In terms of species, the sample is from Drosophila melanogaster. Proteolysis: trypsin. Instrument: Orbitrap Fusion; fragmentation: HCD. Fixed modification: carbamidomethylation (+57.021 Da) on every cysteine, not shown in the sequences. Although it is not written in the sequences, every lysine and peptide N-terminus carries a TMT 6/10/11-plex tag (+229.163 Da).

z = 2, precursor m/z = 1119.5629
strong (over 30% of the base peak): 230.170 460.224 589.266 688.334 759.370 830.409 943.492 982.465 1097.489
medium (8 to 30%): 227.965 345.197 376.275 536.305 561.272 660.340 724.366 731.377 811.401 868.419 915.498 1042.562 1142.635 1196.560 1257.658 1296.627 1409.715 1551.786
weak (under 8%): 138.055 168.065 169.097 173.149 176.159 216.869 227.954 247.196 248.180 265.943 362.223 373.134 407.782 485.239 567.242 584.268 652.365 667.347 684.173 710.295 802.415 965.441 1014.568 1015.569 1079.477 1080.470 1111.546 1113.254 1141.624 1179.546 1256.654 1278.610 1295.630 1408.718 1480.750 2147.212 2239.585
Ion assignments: 376.275: y1; 536.305: y2; 667.347: y3; 724.366: y4; 811.401: y5; 868.419: y6; 982.465: y7; 1097.489: y8; 1196.560: y9; 1295.630: y10; 1408.718: y11; 345.197: b1; 460.224: b2; 589.266: b3; 688.334: b4; 759.370: b5; 830.409: b6; 943.492: b7; 1042.562: b8; 1141.624: b9; 1256.654: b10; 965.441: y7-NH3; 1079.477: y8-H2O; 1080.470: y8-NH3; 1278.610: y10-NH3; 731.377: y12-H2O++; 1409.715: b12-H2O; 561.272: a3; 660.340: a4; 802.415: a6; 915.498: a7; 1014.568: a8; 230.170: tag ion; 1015.569: a8 isotope
Possible sequences: {"DDEVAALVVDNGSGMCK": "high"}
Formula: C87[13C]8H158N22[15N]2O33S2
Calculated monoisotopic mass: 2237.1074 Da
Share of listed intensity explained: 83%
Precursor neutral mass: 2237.111 Da